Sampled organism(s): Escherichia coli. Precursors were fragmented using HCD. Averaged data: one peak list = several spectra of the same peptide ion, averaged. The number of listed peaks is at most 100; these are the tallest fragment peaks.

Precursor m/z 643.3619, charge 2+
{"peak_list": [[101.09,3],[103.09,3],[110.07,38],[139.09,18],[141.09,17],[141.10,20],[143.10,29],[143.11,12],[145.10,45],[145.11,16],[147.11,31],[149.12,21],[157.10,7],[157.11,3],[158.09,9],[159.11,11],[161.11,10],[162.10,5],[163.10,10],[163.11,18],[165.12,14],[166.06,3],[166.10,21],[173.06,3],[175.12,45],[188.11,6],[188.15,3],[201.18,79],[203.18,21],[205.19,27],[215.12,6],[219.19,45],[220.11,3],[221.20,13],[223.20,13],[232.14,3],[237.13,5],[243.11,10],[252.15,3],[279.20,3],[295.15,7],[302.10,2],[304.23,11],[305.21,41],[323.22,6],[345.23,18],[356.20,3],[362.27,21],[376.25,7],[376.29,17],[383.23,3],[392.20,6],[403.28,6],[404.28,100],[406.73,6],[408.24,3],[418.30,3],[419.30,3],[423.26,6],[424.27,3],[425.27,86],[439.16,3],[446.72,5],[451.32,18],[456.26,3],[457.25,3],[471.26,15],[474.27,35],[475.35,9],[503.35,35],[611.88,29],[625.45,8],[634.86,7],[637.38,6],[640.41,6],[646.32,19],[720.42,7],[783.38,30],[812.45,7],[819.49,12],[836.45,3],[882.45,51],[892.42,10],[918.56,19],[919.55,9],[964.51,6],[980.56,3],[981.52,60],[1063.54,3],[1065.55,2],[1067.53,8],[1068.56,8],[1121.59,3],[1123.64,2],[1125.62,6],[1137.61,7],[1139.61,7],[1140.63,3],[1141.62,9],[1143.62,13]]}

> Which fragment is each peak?
175.12 y1 | 232.14 y2 | 345.23 y3 | 474.27 y4 | 295.15 y5++ | 646.32 y6 | 783.38 y7 | 392.20 y7++ | 882.45 y8 | 404.28 b1 | 503.35 b2 | 640.41 b3 | 812.45 b5 | 406.73 b5++ | 471.26 b6++ | 157.11 y1-H2O | 158.09 y1-NH3 | 215.12 y2-NH3 | 456.26 y4-H2O | 457.25 y4-NH3 | 376.29 a1 | 475.35 a2 | 634.86 precursor-NH3++ | 302.10 GDE internal | 439.16 HGDE internal | 110.07 H immonium | 305.21 tag ion

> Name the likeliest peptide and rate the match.
[+304.2054]-VVHGDELGR
Assignment confidence: 0.99